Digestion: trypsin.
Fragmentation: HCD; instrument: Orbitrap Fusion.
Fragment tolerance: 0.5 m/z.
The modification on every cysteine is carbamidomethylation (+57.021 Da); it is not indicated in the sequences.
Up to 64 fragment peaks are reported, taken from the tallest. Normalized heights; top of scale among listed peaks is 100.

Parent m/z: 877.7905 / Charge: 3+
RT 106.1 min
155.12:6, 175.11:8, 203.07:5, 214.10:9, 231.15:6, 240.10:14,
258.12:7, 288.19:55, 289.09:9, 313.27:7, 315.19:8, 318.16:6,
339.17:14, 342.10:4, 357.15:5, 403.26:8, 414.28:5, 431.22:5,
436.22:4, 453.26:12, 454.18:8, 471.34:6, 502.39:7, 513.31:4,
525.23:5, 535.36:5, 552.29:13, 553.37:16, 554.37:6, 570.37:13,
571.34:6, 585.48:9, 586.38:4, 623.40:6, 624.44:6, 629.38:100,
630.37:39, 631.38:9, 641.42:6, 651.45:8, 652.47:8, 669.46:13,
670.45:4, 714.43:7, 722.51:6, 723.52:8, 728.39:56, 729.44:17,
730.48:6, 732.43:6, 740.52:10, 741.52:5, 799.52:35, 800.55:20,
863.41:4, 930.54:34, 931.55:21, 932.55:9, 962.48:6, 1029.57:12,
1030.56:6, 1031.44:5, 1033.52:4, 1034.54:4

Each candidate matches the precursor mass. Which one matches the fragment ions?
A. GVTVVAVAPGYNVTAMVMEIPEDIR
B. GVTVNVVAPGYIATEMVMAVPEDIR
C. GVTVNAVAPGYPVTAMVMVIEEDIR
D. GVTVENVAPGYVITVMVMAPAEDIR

B, GVTVNVVAPGYIATEMVMAVPEDIR. Matching the b and y ions to the spectrum gives 9 for A, 16 for B, 10 for C and 7 for D.

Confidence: almost certain
Ion assignments:
175.11: y1
288.19: y2
403.26: y3
629.38: y5
315.19: y5++
728.39: y6
799.52: y7
930.54: y8
1029.57: y9
258.12: b3
357.15: b4
471.34: b5
570.37: b6
669.46: b7
740.52: b8
240.10: b3-H2O
339.17: b4-H2O
453.26: b5-H2O
552.29: b6-H2O
553.37: b6-NH3
651.45: b7-H2O
652.47: b7-NH3
641.42: a7
554.37: b6-NH3 M+1
571.34: b6 M+1
630.37: y5 M+1
670.45: b7 M+1
729.44: y6 M+1
741.52: b8 M+1
800.55: y7 M+1
931.55: y8 M+1
1030.56: y9 M+1